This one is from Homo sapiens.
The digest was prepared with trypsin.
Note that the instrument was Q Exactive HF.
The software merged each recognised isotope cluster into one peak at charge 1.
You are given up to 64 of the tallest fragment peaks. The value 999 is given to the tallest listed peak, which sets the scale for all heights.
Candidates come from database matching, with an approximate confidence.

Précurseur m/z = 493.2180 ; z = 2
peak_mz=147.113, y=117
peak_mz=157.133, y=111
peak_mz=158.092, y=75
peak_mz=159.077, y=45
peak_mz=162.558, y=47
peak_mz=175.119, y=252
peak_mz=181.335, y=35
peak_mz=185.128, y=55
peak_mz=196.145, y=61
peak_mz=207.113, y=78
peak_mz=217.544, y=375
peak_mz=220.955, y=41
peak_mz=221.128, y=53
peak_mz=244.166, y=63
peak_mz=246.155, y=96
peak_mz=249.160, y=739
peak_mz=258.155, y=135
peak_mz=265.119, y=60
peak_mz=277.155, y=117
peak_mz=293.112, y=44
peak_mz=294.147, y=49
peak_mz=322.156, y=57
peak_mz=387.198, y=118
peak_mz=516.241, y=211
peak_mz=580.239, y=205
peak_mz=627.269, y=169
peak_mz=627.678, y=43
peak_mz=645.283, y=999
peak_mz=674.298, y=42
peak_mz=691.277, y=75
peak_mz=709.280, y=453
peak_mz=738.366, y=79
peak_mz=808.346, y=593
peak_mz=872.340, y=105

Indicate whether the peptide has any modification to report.
Yes - oxidation on M6.

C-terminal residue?
Arginine, i.e. R.

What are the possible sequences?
{"LYEEEM(+15.99)R": "very strong, 99%"}

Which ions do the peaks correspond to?
158.09 = y1-NH3, 175.12 = y1, 249.16 = a2, 258.16 = y2-CH4SO, 277.16 = b2, 322.16 = y2, 387.20 = y3-CH4SO, 516.24 = y4-CH4SO, 580.24 = y4, 645.28 = y5-CH4SO, 691.28 = y5-H2O, 709.28 = y5, 808.35 = y6-CH4SO, 872.34 = y6